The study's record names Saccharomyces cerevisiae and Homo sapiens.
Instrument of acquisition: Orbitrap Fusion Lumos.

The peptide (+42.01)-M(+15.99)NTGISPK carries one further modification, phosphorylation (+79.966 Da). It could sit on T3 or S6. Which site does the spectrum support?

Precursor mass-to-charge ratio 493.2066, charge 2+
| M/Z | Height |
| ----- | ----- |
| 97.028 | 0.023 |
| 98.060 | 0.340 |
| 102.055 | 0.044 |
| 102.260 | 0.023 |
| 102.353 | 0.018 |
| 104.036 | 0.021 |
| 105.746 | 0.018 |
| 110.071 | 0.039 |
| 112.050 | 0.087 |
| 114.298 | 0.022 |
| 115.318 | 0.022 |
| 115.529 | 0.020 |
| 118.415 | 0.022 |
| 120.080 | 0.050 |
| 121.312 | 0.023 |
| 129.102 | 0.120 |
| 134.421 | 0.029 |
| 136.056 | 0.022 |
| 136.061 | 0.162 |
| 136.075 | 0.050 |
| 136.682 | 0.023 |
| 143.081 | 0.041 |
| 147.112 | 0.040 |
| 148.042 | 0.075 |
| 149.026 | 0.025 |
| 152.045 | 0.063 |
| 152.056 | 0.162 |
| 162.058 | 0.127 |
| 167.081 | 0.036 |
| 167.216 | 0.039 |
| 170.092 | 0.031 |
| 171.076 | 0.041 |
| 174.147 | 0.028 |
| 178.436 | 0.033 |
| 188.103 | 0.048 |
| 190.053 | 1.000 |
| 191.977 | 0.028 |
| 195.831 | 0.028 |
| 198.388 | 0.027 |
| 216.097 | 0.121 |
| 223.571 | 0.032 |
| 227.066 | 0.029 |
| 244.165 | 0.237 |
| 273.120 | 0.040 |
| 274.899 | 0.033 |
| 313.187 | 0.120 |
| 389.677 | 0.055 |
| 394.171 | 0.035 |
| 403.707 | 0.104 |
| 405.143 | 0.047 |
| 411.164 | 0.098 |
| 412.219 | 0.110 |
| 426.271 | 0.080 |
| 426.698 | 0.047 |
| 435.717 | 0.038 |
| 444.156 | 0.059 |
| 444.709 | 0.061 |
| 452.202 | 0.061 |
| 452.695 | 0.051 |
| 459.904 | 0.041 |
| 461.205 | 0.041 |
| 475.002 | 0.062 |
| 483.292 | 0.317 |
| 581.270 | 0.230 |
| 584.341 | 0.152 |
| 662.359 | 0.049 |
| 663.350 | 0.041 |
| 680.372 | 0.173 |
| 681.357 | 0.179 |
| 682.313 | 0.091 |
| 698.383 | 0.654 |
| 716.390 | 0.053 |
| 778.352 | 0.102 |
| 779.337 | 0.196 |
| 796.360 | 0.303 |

With the modification at S6, the peptide reads (+42.01)-M(+15.99)NTGIS(+79.97)PK. Modification at S6 explains b3 at 405.143, y3 at 411.164 and y5 at 581.270; modification at T3 does not.

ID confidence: confident
Peak identities: 190.05 = b1; 698.38 = y7-H3PO4; 483.29 = y5-H3PO4; 796.36 = y7; 244.17 = y2; 581.27 = y5; 779.34 = y7-NH3; 584.34 = y6-H3PO4; 162.06 = a1; 216.10 = NT internal; 129.10 = y1-H2O; 313.19 = y3-H3PO4; 778.35 = y7-H2O; 411.16 = y3; 682.31 = y6; 426.27 = y4-H3PO4; 444.16 = b4-H2O; 389.68 = y7-H2O^2; 188.10 = NT-CO internal; 405.14 = b3; 461.21 = p-CH4SO^2; 273.12 = NTG internal; 147.11 = y1